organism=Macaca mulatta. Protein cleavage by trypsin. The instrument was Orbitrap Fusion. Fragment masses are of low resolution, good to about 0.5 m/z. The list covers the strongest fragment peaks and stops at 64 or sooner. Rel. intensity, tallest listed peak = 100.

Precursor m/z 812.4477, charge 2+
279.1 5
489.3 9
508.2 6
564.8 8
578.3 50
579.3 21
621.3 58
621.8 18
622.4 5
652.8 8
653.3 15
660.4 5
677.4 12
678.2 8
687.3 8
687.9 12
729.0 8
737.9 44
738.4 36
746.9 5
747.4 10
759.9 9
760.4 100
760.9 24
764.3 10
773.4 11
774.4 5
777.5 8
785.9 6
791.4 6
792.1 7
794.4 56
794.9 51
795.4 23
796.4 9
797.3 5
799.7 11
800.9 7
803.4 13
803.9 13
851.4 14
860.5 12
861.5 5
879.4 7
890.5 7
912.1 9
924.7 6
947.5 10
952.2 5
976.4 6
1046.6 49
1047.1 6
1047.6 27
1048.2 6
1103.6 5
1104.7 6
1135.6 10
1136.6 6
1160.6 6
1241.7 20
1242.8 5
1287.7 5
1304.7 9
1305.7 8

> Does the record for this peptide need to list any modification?
Yes, the peptide has a TMTpro tag on the N-terminus.

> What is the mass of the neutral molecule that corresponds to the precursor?
A neutral mass of 1622.881 Da follows from (m/z − 1.00728) × 2.

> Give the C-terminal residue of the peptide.
The residue is leucine or isoleucine (L/I).

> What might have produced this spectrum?
[TMTpro]-AIGGGLSSVGGGSSTI
P(correct): 99%
Runners-up: nothing close

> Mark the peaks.
y7+ at 578.3; y8+ at 677.4; y9+ at 764.3; y10+ at 851.4; y14+ at 1135.6; b2+ at 489.3; b5+ at 660.4; b6+ at 773.4; b7+ at 860.5; b8+ at 947.5; b9+ at 1046.6; b10+ at 1103.6; b11+ at 1160.6; b13+ at 1304.7; b13-NH3+ at 1287.7; prec-H2O++ at 803.4; y7+ iso1 at 579.3; b6+ iso1 at 774.4; b7+ iso1 at 861.5; y14+ iso1 at 1136.6; b13+ iso1 at 1305.7

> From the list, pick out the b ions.
b2, b5, b6, b7, b8, b9, b10, b11 and b13.